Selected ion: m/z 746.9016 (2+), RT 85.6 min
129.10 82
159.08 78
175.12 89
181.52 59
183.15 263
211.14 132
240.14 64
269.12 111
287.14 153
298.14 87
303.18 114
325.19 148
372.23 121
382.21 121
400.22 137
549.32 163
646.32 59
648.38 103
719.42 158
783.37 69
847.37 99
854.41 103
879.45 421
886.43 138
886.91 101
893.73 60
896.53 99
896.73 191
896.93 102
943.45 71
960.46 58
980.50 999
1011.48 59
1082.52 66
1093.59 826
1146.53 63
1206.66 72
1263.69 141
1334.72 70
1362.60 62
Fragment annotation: 175.12 [y1]; 303.18 [y3]; 549.32 [y5]; 648.38 [y6]; 719.42 [y7]; 879.45 [y8]; 980.50 [y9]; 1093.59 [y10]; 1206.66 [y11]; 1263.69 [y12]; 1334.72 [y13]; 159.08 [b2]; 287.14 [b4]; 400.22 [b5]; 269.12 [b4-H2O]; 382.21 [b5-H2O]; 372.23 [a5]
Candidate: SAAGLLTC[+57.0215]AVFVAGR
Estimated confidence: 99%
Elemental formula: C65H109N19O19S | Monoisotopic mass: 1491.7868 Da | Explained intensity: 63% | Neutral mass: 1491.789 Da

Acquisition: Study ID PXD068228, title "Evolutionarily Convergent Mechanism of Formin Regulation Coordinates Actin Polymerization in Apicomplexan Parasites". Organism: Toxoplasma gondii ME49. Experimental condition: strain: ME49; extract: in-gel tryptic digest. Proteolysis was carried out with trypsin. For these measurements the instrument was Orbitrap Eclipse.